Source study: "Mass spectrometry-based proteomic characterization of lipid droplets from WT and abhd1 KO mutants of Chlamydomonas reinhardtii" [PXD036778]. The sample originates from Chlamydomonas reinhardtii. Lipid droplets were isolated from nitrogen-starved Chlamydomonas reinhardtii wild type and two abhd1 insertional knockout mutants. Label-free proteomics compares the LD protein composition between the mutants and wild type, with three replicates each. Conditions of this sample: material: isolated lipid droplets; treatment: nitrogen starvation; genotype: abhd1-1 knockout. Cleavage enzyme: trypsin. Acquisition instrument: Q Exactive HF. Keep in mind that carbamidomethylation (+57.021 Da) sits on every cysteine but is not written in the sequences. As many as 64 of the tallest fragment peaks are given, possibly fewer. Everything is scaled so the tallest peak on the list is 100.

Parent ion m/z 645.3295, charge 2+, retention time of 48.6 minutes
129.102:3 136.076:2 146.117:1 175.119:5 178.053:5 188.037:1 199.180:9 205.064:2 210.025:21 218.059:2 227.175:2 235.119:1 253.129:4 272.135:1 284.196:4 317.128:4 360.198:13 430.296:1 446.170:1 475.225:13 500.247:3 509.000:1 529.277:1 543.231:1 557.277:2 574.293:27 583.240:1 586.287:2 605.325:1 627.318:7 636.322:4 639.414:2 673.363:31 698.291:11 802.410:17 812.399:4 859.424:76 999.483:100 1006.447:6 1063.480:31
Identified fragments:
- y1 +R, 175.12
- y3 +AN, 360.20
- y4 +D, 475.23
- y5 +V, 574.29
- y6 +V, 673.36
- y7 +E, 802.41
- y8 +G, 859.42
- y10 +GM[Oxidation], 1063.48
- b2 +LL, 227.18
- b3 +G, 284.20
- y2-NH3, 272.14
- y10-CH4SO, 999.48
- a2, 199.18
- prec-H2O²⁺, 636.32
- internal-GM[Oxidation], 205.06
ID: LLGM[Oxidation]GEVVDANR 99%
Modifications: oxidation on M4
Elemental formula: C53H92N16O19S
Bonds covered: 9 of 11
Precursor neutral mass: 1288.644 Da